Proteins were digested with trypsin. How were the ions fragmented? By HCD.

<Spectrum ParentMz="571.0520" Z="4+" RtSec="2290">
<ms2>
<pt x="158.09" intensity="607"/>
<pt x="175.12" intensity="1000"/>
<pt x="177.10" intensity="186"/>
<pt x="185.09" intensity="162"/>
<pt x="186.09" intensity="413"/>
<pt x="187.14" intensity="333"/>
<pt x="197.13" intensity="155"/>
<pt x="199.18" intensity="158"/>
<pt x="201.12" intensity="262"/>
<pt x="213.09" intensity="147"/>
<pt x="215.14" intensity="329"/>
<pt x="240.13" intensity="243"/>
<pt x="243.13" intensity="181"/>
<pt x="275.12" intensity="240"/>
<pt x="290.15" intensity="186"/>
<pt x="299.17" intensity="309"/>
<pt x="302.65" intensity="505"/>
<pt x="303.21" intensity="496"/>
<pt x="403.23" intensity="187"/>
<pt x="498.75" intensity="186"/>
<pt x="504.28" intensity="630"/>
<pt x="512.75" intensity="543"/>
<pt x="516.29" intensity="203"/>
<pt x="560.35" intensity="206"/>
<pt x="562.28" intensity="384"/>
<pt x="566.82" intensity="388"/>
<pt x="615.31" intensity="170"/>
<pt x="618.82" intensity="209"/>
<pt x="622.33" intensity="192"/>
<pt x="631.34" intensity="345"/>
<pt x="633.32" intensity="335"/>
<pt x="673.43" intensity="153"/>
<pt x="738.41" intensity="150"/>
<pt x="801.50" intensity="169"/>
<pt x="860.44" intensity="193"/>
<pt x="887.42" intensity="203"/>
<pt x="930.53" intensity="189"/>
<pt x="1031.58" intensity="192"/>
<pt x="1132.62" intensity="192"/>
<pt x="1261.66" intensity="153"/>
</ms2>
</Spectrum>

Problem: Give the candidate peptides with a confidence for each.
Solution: HHFTHNIHVLLADLETIDR
P(correct): 99%
Close rivals: none

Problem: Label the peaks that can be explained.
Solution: y1-NH3 158.09; y1 175.12; internal TI-CO 187.14; internal TI-H2O 197.13; internal TI 215.14; internal LE 243.13; b2 275.12; y2 290.15; y3 403.23; y4 504.28; b8(2+) 512.75; b9(2+) 562.28; y5-H2O 615.31; b10(2+) 618.82; y5 633.32; b7 887.42

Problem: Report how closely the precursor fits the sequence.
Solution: Against the calculated m/z of 571.0514, the error is +1.1 ppm.

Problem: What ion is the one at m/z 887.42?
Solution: You are looking at b7 at m/z 887.42, which corresponds to the first 7 residues (HHFTHNI), charge 1+.